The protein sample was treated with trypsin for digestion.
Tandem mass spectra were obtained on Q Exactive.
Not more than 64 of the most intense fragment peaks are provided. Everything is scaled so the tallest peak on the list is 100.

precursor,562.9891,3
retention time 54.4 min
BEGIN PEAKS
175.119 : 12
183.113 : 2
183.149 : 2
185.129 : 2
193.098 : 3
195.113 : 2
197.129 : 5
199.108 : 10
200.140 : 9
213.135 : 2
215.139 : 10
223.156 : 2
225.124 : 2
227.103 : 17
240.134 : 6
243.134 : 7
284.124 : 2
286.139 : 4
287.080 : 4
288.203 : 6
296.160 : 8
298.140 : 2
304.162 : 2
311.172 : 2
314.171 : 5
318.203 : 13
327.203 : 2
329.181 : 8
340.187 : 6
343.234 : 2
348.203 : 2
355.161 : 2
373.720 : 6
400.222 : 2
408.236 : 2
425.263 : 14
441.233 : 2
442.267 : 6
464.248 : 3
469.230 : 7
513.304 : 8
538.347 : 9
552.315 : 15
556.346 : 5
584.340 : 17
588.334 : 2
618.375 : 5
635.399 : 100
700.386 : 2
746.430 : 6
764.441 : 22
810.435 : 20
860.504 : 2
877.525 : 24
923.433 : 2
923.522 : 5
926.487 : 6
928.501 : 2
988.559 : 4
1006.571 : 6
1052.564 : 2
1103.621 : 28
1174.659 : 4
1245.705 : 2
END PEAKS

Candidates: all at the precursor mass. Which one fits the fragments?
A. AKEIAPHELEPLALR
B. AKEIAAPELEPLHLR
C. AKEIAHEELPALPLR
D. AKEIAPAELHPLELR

B, that is, AKEIAAPELEPLHLR. Count of matched b and y ions: 9 for A, 23 for B, 9 for C and 14 for D.

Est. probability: 99%
Fragment matches: 175.119 = y1, 183.113 = b2-17, 185.129 = int. IA, 199.108 = int. PE-28, 200.140 = b2, 213.135 = y3(2+), 215.139 = int. EI-28, 225.124 = int. EI-18, 227.103 = int. PE, 240.134 = int. AAP, 243.134 = int. EI, 288.203 = y2, 296.160 = int. EIA-18, 298.140 = int. APE, 311.172 = b3-18, 314.171 = int. EIA, 318.203 = y5(2+), 329.181 = b3, 340.187 = int. PEL, 348.203 = int. PLH, 373.720 = y6-18(2+), 408.236 = y3-17, 425.263 = y3, 442.267 = b4, 469.230 = int. PELE, 513.304 = b5, 538.347 = y4, 552.315 = y9(2+), 556.346 = a6, 584.340 = b6, 618.375 = y5-17, 635.399 = y5, 700.386 = b13(2+), 746.430 = y6-18, 764.441 = y6, 810.435 = b8, 860.504 = y7-17, 877.525 = y7, 923.522 = b9, 988.559 = y8-18, 1006.571 = y8, 1052.564 = b10, 1103.621 = y9, 1174.659 = y10, 1245.705 = y11